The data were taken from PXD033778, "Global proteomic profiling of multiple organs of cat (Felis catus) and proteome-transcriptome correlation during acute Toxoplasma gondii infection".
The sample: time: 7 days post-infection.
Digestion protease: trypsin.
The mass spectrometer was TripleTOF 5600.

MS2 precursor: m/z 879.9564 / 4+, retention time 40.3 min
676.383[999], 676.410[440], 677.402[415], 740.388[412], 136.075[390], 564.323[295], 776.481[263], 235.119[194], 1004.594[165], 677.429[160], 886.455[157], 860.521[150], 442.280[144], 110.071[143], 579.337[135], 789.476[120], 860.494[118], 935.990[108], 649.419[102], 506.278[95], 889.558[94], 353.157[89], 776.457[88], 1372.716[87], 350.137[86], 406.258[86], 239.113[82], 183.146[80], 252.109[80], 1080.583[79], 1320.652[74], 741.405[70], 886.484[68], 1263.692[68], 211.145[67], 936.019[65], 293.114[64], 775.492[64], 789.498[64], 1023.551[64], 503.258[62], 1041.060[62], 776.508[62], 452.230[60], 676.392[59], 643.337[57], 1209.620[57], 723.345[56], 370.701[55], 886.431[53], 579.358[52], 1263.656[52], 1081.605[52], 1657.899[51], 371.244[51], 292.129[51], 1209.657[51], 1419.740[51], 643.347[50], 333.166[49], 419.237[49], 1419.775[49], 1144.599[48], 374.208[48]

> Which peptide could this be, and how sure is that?
[iTRAQ8plex]-TTGIVLDSGDGVTHNVPIYEGYALPHAIM[Oxidation]R
Confidence in the match: high

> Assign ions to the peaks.
| m/z | ion |
|---|---|
| 110.071 | immonium H |
| 136.075 | immonium Y |
| 292.129 | int GYA |
| 350.137 | int YEG |
| 353.157 | int THN |
| 370.701 | y6++ |
| 374.208 | int PIY |
| 406.258 | b1 |
| 419.237 | int ALPH |
| 442.280 | y4-CH4SO |
| 506.278 | y4 |
| 564.323 | b3 |
| 579.337 | y5-CH4SO |
| 643.337 | y5 |
| 649.419 | a4 |
| 676.392 | y6-CH4SO |
| 677.402 | b4 |
| 740.388 | y6 |
| 776.481 | b5 |
| 789.476 | y7-CH4SO |
| 886.455 | b15++ |
| 889.558 | b6 |
| 935.990 | b16++ |
| 1004.594 | b7 |
| 1041.060 | b18++ |
| 1144.599 | y10 |
| 1263.656 | b10 |
| 1419.775 | b12 |
| 1657.899 | b14 |

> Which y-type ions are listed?
y4, y5, y6 and y10.

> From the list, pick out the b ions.
b1, b3, b4, b5, b6, b7, b10, b12, b14, b15, b16 and b18.